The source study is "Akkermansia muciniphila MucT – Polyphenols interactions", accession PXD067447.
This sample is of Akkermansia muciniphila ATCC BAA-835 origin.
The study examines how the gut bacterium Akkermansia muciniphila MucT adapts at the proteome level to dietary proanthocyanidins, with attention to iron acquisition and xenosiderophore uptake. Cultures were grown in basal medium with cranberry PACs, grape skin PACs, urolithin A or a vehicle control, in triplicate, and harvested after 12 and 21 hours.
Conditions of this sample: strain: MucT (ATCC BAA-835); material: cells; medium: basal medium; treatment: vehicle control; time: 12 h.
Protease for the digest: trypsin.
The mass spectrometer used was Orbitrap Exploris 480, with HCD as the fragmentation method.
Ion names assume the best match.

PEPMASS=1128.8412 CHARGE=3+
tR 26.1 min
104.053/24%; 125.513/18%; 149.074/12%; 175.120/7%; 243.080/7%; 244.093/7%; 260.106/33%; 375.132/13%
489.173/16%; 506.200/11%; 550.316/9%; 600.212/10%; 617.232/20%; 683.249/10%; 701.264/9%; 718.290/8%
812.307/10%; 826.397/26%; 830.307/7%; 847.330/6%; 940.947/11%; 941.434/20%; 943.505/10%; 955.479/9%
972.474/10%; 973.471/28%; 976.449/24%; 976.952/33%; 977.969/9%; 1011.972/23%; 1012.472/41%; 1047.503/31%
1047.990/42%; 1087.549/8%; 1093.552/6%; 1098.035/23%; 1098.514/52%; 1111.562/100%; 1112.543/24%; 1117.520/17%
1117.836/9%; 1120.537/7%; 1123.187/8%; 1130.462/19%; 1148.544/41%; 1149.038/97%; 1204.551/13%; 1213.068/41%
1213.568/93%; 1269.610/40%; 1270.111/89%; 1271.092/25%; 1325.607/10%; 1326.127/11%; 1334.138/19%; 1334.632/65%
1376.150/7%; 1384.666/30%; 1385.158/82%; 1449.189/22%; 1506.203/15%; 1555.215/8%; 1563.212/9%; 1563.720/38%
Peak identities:
mz,ion
175.120,y1
550.316,y10²⁺
826.397,y15²⁺
940.947,y17²⁺
976.449,y18²⁺
1011.972,y19²⁺
1047.503,y20²⁺
1148.544,y22²⁺
1213.068,y23²⁺
1269.610,y24²⁺
1334.138,y25²⁺
1384.666,y26²⁺
1563.212,y29²⁺
260.106,b2
375.132,b3
489.173,b4
617.232,b5
718.290,b6
847.330,b7
1204.551,y23-NH3²⁺
1325.607,y25-NH3²⁺
1376.150,y26-NH3²⁺
243.080,b2-NH3
600.212,b5-NH3
701.264,b6-NH3
830.307,b7-NH3
1123.187,prec-NH3³⁺
104.053,Imm-M
976.952,y18²⁺+i
1012.472,y19²⁺+i
1149.038,y22²⁺+i
1213.568,y23²⁺+i
1270.111,y24²⁺+i
1385.158,y26²⁺+i
Assignment: MQDNQTELETTAAANDTSC(pam)SCPSARELAVTR
Conf.: likely, 65%